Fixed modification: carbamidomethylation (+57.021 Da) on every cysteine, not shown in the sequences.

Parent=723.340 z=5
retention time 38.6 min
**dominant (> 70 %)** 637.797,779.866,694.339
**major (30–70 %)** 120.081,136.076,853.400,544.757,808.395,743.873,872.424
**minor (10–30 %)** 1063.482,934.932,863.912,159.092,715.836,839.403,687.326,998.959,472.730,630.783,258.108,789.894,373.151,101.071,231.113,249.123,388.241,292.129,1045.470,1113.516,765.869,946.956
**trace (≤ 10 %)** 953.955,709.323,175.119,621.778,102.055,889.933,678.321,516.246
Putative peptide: DTDRFSSHVGGTLGQFYQEVLWGSPAASDDGRR at M+1
Match confidence: 0.90
Modifications: none | Chemical formula: C156H231N47O53 | Share of listed intensity explained: 90% | Species: Homo sapiens | Measured neutral mass: 3611.664 Da (M+1 peak) | Residues the ladder does not order: D1-V9, G10-T12, P25-D30, G31-R32
Assigned peaks:
  175.12 y1 +R
  388.24 y3 +GR
  472.73 y9²⁺
  516.25 y10²⁺ +S
  544.76 y11²⁺ +G
  637.80 y12²⁺ +W
  694.34 y13²⁺ +L
  743.87 y14²⁺ +V
  808.40 y15²⁺ +E
  872.42 y16²⁺ +Q
  953.96 y17²⁺ +Y
  1045.47 b9
  630.78 b12²⁺ +GGT
  687.33 b13²⁺ +L
  715.84 b14²⁺ +G
  779.87 b15²⁺ +Q
  853.40 b16²⁺ +F
  934.93 b17²⁺ +Y
  998.96 b18²⁺ +Q
  1063.48 b19²⁺ +E
  709.32 b19³⁺
  863.91 y16-NH3²⁺
  621.78 b12-H2O²⁺
  678.32 b13-H2O²⁺
  258.11 int. QE
  292.13 int. YQ
  101.07 imm(Q)
  102.06 imm(E)
  120.08 imm(F)
  136.08 imm(Y)
  159.09 imm(W)

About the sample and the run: Species of origin: Homo sapiens. The sample: material: blood plasma; clinical group: obesity; extract: undepleted plasma digest. Protein cleavage by trypsin. Spectra were acquired by HCD fragmentation.